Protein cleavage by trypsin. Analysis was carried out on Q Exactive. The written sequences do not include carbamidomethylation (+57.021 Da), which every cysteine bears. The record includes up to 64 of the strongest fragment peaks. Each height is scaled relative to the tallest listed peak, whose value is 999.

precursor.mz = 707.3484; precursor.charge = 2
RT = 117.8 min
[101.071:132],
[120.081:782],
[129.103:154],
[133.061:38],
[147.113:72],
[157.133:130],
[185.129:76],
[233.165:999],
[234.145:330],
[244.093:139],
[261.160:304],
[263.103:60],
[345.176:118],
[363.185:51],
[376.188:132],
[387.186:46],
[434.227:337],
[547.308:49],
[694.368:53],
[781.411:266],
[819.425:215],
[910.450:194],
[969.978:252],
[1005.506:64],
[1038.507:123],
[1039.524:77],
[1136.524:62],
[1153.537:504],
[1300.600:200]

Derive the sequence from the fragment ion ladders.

With a charge of 2+, the precursor at m/z 707.3484 amounts to 1412.682 Da as a neutral molecule.

y series, C-terminal end first, starting from the mass of water plus a proton (19.018):
y1 147.113: +128.095 = K
y2 234.145: +87.032 = S
y3 363.185: +129.040 = E
y4 434.227: +71.042 = A
y5 547.308: +113.081 = L/I
y6 694.368: +147.060 = F
y7 781.411: +87.043 = S
y8 910.450: +129.039 = E
y9 1038.507: +128.057 = Q
y10 1153.537: +115.030 = D
y11 1300.600: +147.063 = F
Remainder from the last y ion to MH+: 113.09 = L/I

For the b series, read from the N-terminus and start from a proton (1.007):
b2 261.160: +260.153 = possibly F + L/I
b3 376.188: +115.028 = D

Matched peptide: IFDQESFIAESK. Calculated mass: 1412.682 Da. The masses do not tell L from I, so that choice is not read from the ladders.

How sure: very high, 99%
Fragment matches: a2+ 233.17, imm F 120.08, y10+ 1153.54, y4+ 434.23, y2+ 234.15, b2+ 261.16, y7+ 781.41, y11+ 1300.60, y8+ 910.45, y1-H2O+ 129.10, int(DQ) 244.09, b3+ 376.19, imm Q 101.07, int(IA-CO) 157.13, y9+ 1038.51, y3-H2O+ 345.18, int(IA) 185.13, y1+ 147.11, y10-NH3+ 1136.52, int(FD) 263.10, y6+ 694.37, y3+ 363.19, y5+ 547.31